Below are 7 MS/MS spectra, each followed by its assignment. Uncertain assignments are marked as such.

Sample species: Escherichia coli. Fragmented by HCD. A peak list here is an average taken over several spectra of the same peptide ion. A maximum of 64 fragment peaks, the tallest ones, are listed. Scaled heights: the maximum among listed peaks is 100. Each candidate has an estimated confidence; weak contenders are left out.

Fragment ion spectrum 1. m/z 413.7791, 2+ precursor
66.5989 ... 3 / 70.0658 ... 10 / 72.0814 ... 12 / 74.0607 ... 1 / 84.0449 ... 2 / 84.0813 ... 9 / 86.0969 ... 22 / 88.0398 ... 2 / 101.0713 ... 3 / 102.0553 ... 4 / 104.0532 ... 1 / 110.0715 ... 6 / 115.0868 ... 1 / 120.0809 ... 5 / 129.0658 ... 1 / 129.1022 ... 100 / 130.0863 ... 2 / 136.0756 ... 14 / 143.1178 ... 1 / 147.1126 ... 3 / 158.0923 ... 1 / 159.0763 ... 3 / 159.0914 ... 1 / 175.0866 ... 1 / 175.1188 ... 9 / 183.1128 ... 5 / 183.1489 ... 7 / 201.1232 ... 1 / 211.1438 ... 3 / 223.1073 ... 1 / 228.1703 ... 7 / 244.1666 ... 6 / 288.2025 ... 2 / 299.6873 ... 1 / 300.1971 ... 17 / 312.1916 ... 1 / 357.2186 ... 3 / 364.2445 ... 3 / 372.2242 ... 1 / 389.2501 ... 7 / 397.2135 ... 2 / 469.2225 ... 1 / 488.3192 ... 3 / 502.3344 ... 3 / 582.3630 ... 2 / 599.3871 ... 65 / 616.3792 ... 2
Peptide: VKPITLR, probability 99%
Fragment ions:
- imm(P), 70.0658
- imm(V), 72.0814
- imm(T), 74.0607
- imm(K-NH3), 84.0813
- imm(L/I), 86.0969
- y1-NH3+, 158.0923
- y1+, 175.1188
- b2-NH3+, 211.1438
- b2+, 228.1703
- y2+, 288.2025
- y5++, 300.1971
- PIT internal, 312.1916
- y6++, 364.2445
- y3-NH3+, 372.2242
- y3+, 389.2501
- y4+, 502.3344
- y5-NH3+, 582.3630
- y5+, 599.3871

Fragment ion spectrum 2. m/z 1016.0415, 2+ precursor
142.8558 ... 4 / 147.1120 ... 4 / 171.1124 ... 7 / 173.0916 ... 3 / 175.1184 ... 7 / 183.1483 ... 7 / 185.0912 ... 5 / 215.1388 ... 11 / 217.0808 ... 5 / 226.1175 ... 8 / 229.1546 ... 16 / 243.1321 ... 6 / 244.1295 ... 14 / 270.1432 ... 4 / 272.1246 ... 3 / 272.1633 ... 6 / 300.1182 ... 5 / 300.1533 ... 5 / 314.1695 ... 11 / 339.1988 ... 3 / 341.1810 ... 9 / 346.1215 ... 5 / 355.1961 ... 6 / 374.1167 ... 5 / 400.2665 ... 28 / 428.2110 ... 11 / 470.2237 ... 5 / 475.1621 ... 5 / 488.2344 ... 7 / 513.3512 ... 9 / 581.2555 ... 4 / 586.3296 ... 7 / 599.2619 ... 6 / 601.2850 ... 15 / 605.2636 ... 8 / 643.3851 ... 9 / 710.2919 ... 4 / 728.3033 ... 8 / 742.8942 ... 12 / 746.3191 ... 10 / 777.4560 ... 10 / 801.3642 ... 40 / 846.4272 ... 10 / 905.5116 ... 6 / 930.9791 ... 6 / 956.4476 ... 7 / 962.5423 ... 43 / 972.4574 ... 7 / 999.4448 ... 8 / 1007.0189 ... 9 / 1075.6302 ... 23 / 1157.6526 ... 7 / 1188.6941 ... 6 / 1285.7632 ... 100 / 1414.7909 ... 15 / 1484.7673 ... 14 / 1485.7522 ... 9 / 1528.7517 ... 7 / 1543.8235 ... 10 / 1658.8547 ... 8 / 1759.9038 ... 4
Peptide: VATTDEEPILGQTYLPRK, probability 99%
Fragment ions:
- y1+, 147.1120
- b2+, 171.1124
- AT internal, 173.0916
- TD internal, 217.0808
- b3+, 272.1633
- TDE internal, 346.1215
- b4-H2O+, 355.1961
- DEE internal, 374.1167
- y3+, 400.2665
- b5-H2O+, 470.2237
- TDEE internal, 475.1621
- b5+, 488.2344
- y4+, 513.3512
- y10-NH3++, 586.3296
- b6-H2O+, 599.2619
- y11++, 643.3851
- b7-H2O+, 728.3033
- b7+, 746.3191
- y6+, 777.4560
- y7+, 905.5116
- y16++, 930.9791
- b9+, 956.4476
- y8+, 962.5423
- precursor-H2O++, 1007.0189
- y9+, 1075.6302
- y10+, 1188.6941
- y11+, 1285.7632
- y12+, 1414.7909
- y13+, 1543.8235
- y14+, 1658.8547
- y15+, 1759.9038

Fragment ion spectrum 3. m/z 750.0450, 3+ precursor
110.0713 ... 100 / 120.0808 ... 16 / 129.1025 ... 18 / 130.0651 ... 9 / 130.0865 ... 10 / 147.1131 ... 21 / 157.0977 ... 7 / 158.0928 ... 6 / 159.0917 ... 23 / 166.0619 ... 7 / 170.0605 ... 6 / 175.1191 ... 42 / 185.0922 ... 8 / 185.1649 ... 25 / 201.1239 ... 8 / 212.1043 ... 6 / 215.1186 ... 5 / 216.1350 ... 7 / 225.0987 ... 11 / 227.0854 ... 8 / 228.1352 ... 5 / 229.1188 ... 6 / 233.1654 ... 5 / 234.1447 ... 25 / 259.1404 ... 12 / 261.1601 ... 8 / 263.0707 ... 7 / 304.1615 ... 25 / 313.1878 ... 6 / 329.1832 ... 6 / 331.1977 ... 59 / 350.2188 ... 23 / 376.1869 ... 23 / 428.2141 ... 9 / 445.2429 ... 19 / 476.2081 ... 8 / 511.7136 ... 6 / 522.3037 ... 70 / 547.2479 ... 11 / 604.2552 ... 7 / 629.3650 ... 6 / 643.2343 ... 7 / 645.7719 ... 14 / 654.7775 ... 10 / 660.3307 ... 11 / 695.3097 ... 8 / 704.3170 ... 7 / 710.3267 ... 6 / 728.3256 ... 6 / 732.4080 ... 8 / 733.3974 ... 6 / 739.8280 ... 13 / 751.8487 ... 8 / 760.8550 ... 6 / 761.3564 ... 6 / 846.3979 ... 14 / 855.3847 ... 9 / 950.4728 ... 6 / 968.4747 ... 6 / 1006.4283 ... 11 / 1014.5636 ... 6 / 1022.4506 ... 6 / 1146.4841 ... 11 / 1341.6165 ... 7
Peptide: VIHSDSSELHEGQTVAINPSK, probability 99%
Fragment ions:
- imm(H), 110.0713
- y1-H2O+, 129.1025
- y1-NH3+, 130.0865
- y1+, 147.1131
- y3-H2O++, 157.0977
- PS internal, 185.0922
- a2+, 185.1649
- TV internal, 201.1239
- NP internal, 212.1043
- y2-H2O+, 216.1350
- HS internal, 225.0987
- IN internal, 228.1352
- y2+, 234.1447
- y3-H2O+, 313.1878
- QTV internal, 329.1832
- y3+, 331.1977
- b3+, 350.2188
- y4-NH3+, 428.2141
- y4+, 445.2429
- y6+, 629.3650
- b13++, 710.3267
- b14-H2O++, 751.8487
- b14++, 760.8550
- b14++ M+1, 761.3564
- b8+, 855.3847
- b9-H2O+, 950.4728
- b9+, 968.4747
- y10+, 1014.5636

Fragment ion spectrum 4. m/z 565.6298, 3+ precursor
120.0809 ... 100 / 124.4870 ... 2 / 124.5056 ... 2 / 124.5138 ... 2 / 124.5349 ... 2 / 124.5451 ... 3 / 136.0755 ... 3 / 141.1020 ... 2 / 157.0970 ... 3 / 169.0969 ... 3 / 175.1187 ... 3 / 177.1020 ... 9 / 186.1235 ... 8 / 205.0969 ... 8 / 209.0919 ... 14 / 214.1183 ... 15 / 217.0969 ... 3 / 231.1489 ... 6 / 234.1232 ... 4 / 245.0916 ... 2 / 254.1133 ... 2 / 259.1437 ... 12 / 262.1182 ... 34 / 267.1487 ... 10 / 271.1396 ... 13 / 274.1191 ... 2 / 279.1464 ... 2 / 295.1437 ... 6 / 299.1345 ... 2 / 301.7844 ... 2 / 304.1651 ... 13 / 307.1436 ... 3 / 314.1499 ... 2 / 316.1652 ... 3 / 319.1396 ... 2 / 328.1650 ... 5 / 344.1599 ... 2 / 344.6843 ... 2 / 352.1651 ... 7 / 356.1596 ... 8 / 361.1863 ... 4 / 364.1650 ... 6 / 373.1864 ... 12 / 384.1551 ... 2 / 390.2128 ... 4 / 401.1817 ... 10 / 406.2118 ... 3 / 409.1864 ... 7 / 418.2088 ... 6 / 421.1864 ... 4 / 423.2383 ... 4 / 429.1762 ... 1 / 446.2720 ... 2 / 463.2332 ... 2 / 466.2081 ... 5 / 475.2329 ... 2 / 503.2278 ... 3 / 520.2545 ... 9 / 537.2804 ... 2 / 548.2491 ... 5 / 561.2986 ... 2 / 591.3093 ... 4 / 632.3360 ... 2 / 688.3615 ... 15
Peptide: VFIDNYAAIPSESIR, probability 60%; something else, probability 40%
Fragment ions:
- imm(F), 120.0809
- imm(Y), 136.0755
- y1+, 175.1187
- y6++, 344.6843
- y5+, 591.3093
- y6+, 688.3615

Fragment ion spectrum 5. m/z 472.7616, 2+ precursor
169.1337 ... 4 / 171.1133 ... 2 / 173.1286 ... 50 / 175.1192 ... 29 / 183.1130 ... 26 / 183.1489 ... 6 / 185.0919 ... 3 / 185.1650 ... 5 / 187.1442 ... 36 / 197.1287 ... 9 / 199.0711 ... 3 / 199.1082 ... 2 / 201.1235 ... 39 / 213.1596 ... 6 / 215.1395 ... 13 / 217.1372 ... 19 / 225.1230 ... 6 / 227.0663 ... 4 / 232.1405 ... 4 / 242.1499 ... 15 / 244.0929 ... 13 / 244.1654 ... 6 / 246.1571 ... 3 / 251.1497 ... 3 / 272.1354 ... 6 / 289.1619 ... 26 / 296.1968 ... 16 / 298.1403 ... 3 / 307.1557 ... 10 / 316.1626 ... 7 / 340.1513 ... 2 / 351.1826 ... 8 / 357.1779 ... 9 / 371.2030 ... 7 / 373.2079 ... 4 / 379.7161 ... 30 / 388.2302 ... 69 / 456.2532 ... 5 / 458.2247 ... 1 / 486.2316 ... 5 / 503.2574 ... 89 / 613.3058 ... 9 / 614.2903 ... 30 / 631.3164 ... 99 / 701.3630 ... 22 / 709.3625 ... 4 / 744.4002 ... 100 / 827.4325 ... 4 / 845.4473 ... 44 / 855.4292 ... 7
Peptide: VTLQDVGGR, probability 99%
Fragment ions:
- a2+, 173.1286
- y1+, 175.1192
- b2-H2O+, 183.1130
- TL-CO internal, 187.1442
- TL-H2O internal, 197.1287
- b2+, 201.1235
- TL internal, 215.1395
- y2+, 232.1405
- LQ internal, 242.1499
- QD internal, 244.0929
- y3-NH3+, 272.1354
- y3+, 289.1619
- b3-H2O+, 296.1968
- y6-H2O++, 307.1557
- y6++, 316.1626
- LQD internal, 357.1779
- y4-NH3+, 371.2030
- y4+, 388.2302
- TLQD internal, 458.2247
- y5-NH3+, 486.2316
- y5+, 503.2574
- y6-H2O+, 613.3058
- y6-NH3+, 614.2903
- y6+, 631.3164
- y7+, 744.4002
- y8-H2O+, 827.4325
- y8+, 845.4473

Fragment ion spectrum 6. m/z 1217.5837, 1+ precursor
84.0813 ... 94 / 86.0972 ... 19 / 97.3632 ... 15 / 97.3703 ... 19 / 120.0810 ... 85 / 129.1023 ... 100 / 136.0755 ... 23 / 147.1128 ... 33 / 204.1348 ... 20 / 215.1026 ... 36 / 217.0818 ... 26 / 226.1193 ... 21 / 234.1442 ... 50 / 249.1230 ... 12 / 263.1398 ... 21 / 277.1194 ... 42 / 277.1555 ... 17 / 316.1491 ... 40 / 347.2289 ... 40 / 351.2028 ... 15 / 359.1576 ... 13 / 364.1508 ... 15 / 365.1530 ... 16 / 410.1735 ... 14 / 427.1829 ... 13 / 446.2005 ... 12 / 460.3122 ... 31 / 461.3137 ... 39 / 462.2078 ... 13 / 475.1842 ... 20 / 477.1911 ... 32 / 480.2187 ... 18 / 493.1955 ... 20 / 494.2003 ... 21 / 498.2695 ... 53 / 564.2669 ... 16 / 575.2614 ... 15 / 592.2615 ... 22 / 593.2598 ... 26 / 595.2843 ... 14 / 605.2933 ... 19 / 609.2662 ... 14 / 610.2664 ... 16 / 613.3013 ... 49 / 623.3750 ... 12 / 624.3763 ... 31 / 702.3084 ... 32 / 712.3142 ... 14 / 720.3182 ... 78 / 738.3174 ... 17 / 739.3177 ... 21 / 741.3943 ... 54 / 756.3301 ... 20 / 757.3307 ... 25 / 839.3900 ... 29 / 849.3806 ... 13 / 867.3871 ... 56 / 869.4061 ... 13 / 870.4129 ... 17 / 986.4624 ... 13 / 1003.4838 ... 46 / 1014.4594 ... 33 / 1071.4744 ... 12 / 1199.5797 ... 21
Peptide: VDFDKDFFGK, probability 99%
Fragment ions:
- imm(K-NH3), 84.0813
- imm(F), 120.0810
- y1-H2O+, 129.1023
- y1+, 147.1128
- y2+, 204.1348
- b2+, 215.1026
- y3+, 351.2028
- DKD internal, 359.1576
- DFF internal, 410.1735
- b4+, 477.1911
- y4+, 498.2695
- y5-H2O+, 595.2843
- b5+, 605.2933
- y5+, 613.3013
- b6-H2O+, 702.3084
- b6+, 720.3182
- y6+, 741.3943
- y7-NH3+, 839.3900
- b7-H2O+, 849.3806
- b7+, 867.3871
- y8-NH3+, 986.4624
- y8+, 1003.4838
- b8+, 1014.4594
- b9+, 1071.4744
- precursor-H2O+, 1199.5797

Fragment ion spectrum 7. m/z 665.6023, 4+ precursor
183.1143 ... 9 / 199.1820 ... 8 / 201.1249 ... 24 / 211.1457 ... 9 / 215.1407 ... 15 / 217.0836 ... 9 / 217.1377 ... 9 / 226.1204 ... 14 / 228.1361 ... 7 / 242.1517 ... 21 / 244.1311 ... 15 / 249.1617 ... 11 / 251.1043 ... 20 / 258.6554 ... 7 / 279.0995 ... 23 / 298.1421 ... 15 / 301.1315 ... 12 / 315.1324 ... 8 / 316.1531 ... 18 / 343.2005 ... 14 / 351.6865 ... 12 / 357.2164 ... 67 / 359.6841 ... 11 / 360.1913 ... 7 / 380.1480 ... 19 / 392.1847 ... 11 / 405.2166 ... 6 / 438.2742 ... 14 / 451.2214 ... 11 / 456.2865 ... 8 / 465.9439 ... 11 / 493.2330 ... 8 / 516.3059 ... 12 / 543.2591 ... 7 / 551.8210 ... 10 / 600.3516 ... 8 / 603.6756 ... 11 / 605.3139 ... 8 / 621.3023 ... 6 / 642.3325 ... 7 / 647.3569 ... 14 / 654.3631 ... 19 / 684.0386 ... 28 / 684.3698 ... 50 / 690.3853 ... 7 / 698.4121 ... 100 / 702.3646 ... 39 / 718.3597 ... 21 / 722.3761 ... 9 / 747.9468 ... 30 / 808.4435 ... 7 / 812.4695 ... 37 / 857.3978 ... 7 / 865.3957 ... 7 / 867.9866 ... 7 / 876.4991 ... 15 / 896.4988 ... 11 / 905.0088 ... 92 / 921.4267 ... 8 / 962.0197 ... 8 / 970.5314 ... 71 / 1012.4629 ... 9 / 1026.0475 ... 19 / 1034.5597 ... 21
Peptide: VTDYLQMGQEVPVKVLEVDRQGR, probability 99%
Fragment ions:
- b2-H2O+, 183.1143
- b2+, 201.1249
- TD internal, 217.0836
- LQ internal, 242.1517
- DY-CO internal, 251.1043
- y4++, 258.6554
- DY internal, 279.0995
- b3-H2O+, 298.1421
- GQE internal, 315.1324
- b3+, 316.1531
- TDY internal, 380.1480
- DYL internal, 392.1847
- YLQ internal, 405.2166
- y12+++, 465.9439
- TDYL internal, 493.2330
- y4+, 516.3059
- y10++, 600.3516
- y16+++, 603.6756
- y17+++, 647.3569
- y12++, 698.4121
- y13++, 747.9468
- y14++, 812.4695
- y15-NH3++, 867.9866
- y15++, 876.4991
- y16-NH3++, 896.4988
- y16++, 905.0088
- y17-NH3++, 962.0197
- y17++, 970.5314
- y18-NH3++, 1026.0475
- y18++, 1034.5597